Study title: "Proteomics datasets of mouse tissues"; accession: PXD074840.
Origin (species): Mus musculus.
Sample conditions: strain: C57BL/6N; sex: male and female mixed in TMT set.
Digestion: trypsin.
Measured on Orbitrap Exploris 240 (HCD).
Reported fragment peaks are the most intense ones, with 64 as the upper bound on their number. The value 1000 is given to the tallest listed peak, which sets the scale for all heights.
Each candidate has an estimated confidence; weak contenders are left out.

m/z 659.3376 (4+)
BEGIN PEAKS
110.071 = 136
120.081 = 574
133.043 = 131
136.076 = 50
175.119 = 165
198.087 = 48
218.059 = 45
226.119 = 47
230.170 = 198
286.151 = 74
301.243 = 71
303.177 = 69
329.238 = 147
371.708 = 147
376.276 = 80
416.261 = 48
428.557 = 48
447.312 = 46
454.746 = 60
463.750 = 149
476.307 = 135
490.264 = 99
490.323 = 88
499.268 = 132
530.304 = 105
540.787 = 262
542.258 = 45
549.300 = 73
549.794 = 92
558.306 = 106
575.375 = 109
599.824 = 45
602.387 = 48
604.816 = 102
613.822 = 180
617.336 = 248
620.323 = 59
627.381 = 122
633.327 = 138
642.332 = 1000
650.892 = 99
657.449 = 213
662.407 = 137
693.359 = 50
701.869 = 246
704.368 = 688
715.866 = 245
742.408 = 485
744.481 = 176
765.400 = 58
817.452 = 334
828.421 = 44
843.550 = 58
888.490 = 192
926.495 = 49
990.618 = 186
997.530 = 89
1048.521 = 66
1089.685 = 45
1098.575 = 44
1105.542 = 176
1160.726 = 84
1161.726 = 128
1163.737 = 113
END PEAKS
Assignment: [TMT6plex]-FLHDPSATQGFVGC[Carbamidomethyl]ALSSNIQR [99%]
Chemical formula: C112[13C]4H181N32[15N]O35S
Calculated mass: 2633.3223 Da
Precursor error: -0.4 ppm
Intensity explained: 72%
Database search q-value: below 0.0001
Residues whose order the peaks leave open: F1-L2, P5-S6
Matched peaks: y1 +R = 175.119, y2 +Q = 303.177, y3 +I = 416.261, y4 +N = 530.304, y5 +S = 617.336, y6 +S = 704.368, y7 +L = 817.452, y8 +A = 888.490, y9 +C[Carbamidomethyl] = 1048.521, y10 +G = 1105.542, b2 +[TMT6plex]-FL = 490.323, b3 +H = 627.381, b4 +D = 742.408, b4++ = 371.708, b6 +PS = 926.495, b6++ = 463.750, b7 +A = 997.530, b7++ = 499.268, b8 +T = 1098.575, b8++ = 549.794, b9++ +Q = 613.822, b10++ +G = 642.332, b11++ +F = 715.866, b12++ +V = 765.400, y2-NH3 = 286.151, b6-H2O++ = 454.746, b7-H2O++ = 490.264, b8-H2O++ = 540.787, b9-H2O++ = 604.816, b10-H2O++ = 633.327, int. GC[Carbamidomethyl] = 218.059, int. PSATQG = 542.258, imm. H = 110.071, imm. F = 120.081, imm. C(cam) = 133.043, whole tag = 230.170
Apparently also in the isolation window: [TMT6plex]-VFVSPLAK[TMT6plex], charge 2, m/z 659.93; its peaks: y1 = 376.276, y2 = 447.312, b2 = 476.307, b3 = 575.375, y4 = 657.449, b4 = 662.407, y5 = 744.481, y6 = 843.550, y7 = 990.618